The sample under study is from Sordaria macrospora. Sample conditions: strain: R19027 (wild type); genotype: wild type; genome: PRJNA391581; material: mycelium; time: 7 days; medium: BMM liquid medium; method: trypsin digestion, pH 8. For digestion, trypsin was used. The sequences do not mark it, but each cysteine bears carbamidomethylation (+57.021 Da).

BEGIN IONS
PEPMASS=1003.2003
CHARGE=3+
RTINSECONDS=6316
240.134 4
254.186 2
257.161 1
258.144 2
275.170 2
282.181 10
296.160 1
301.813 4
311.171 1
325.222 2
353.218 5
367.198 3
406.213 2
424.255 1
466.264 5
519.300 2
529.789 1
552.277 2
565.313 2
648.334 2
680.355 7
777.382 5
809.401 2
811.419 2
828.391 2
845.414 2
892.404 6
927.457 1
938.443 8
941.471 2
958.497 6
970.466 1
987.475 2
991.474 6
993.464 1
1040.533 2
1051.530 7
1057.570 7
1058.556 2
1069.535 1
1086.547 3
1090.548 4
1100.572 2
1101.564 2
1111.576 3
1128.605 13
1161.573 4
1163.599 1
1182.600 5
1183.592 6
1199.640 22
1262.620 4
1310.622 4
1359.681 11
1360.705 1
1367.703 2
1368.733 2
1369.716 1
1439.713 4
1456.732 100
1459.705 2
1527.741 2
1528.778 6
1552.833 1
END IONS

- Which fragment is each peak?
  1456.732 [y13], 1199.640 [b12], 1128.605 [b11], 1359.681 [y12], 282.181 [int PAL], 1057.570 [b10], 680.355 [y12^2], 991.474 [y8], 958.497 [b9], 892.404 [y7], 353.218 [int APAL], 1182.600 [b12-NH3], 466.264 [int PPTAV], 777.382 [y6], 240.134 [int AAP], 1439.713 [y13-NH3], 1090.548 [y9], 1262.620 [y11], 1161.573 [y10], 1111.576 [b11-NH3], 367.198 [b4-NH3], 406.213 [y3], 811.419 [b8], 258.144 [y2-NH3], 519.300 [y4], 941.471 [b9-NH3], 648.334 [y5], 275.170 [y2], 1040.533 [b10-NH3], 552.277 [b6-NH3], 1360.705 [y26-H2O^2], 296.160 [int PPT], 257.161 [y2-H2O], 1163.599 [y22^2], 311.171 [int AAPA], 1369.716 [y26^2]

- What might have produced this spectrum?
  LVGNNALEFVAAPALAPPTAVVDEELMQK
Estimated probability: 0.99

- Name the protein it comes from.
  GTP-binding nuclear protein (SMACR_04844, A0A8S8ZV73), residues 163 to 191; number of other genes with the same peptide: 1.